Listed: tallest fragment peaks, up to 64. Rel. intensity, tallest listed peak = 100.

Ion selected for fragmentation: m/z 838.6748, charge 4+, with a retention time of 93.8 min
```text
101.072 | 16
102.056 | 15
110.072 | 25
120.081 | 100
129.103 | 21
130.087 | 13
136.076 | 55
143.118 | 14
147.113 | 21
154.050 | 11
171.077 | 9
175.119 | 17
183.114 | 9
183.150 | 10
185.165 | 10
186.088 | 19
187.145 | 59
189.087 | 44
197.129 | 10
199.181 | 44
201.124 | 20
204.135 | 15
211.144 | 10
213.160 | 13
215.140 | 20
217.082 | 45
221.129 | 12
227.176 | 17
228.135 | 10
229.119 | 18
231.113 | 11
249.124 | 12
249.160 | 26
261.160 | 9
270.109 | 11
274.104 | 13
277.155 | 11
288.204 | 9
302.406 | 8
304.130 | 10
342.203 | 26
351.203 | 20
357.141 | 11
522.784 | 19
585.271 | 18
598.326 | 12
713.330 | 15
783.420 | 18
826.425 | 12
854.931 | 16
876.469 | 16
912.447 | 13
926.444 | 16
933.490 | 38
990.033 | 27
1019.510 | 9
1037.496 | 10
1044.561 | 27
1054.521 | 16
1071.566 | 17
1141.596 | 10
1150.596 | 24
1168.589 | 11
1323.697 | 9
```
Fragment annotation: Imm-Q at 101.072, Imm-E at 102.056, Imm-F at 120.081, y1-H2O at 129.103, y1-NH3 at 130.087, y1 at 147.113, a2 at 199.181, y2 at 204.135, b2 at 227.176, int. DGP at 270.109, b3 at 342.203, y3 at 351.203, y5 at 585.271, y6 at 713.330, y13^2 at 826.425, y14^2 at 854.931, y15^2 at 912.447, y17^2 at 1019.510, b10-NH3 at 1037.496, b10 at 1054.521, y9 at 1168.589
Call: LIDLNNGEGQIFTIDGPLC[Carbamidomethyl]LK[GG]NVQSM[Oxidation]FGK (99%)
Modifications: carbamidomethylation on C19, a diglycine remnant of ubiquitin on K21 and oxidation on M26
Calculated mass: 3350.6639 Da
Bond coverage: 13 of 28
Source protein: Integrator complex subunit 14 (INTS14, Q96SY0)
Taxon: Homo sapiens
Measured neutral mass: 3350.670 Da
Order taken from the database: L4-Q10, I11-F12, T13-I14, P17-L20, K21-V23, S25-M26

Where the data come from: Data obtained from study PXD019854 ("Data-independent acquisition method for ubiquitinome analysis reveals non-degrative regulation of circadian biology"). Sample organism: Homo sapiens. Sample details: strain: U2OS; material: cells; treatment: MG132 (proteasome inhibitor); dose: 10 µM; time: 4 h; medium: DMEM with 10% fetal bovine serum; extract: diGly (K-ε-GG) antibody enrichment; fraction: pool P2. The enzyme used for digestion was trypsin. MS/MS on Q Exactive, fragmentation by HCD.